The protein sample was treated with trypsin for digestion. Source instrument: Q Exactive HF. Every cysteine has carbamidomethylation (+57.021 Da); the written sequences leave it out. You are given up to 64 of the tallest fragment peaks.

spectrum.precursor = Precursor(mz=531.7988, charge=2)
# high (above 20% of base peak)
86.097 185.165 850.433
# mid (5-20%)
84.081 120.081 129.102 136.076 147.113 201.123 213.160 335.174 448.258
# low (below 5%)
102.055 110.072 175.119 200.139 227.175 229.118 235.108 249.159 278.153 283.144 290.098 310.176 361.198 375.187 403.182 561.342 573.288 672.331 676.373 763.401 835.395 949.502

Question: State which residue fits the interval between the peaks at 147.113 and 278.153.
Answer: Gap 131.040: methionine (M), residue mass 131.040.

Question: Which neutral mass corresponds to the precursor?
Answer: Multiplying (m/z − 1.00728) by 2 gives a neutral mass of 1061.583 Da.

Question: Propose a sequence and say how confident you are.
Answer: LVSSDIIGMK
ID confidence: high

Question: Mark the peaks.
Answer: Imm-L/I (86.097), a2 (185.165), y8 (850.433), b2 (213.160), y1-H2O (129.102), internal-DI-CO (201.123), y3 (335.174), y1 (147.113), Imm-K-NH3 (84.081), y4 (448.258), internal-SSDI (403.182), internal-SSD (290.098), y5 (561.342), y9 (949.502), y7 (763.401), internal-DI (229.118), y2 (278.153), y6 (676.373), internal-II (227.175)

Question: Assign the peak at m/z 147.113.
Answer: The ion observed at m/z 147.113 is y1. It represents the last residue (K), charge 1+.

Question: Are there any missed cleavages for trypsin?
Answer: None present.

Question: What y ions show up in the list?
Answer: y1, y2, y3, y4, y5, y6, y7, y8 and y9.